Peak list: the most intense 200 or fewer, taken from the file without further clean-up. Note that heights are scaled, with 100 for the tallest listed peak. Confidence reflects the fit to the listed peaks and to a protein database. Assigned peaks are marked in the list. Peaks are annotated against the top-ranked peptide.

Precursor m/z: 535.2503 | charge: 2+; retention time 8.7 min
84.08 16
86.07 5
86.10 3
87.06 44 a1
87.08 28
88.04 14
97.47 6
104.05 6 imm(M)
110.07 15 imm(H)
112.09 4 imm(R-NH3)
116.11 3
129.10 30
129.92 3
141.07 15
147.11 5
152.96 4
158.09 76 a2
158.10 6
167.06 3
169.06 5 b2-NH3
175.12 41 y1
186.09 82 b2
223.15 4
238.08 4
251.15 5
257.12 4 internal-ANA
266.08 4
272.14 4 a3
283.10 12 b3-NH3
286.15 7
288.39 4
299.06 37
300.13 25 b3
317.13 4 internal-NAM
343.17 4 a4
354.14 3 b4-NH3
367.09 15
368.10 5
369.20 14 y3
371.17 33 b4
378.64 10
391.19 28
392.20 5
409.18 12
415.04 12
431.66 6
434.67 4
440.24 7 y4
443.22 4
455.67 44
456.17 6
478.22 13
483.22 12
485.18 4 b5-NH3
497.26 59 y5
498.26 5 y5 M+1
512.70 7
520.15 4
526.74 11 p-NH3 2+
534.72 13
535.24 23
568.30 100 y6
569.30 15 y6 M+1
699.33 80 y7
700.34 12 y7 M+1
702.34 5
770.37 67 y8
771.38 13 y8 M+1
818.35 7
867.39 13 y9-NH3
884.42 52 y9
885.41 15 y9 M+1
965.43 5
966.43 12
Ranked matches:
1) NANAMAGAGHR, 0.99
PTMs: none
Chemical formula: C41H68N18O14S
Mass error: -2.1 ppm
Matched intensity: 64%
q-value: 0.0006

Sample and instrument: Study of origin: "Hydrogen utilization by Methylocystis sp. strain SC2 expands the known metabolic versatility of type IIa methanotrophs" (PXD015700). Source species: Methylocystis hydrogenophila. Experimental condition: strain: SC2; material: cells. The sample was digested using trypsin. Data acquired on Q Exactive.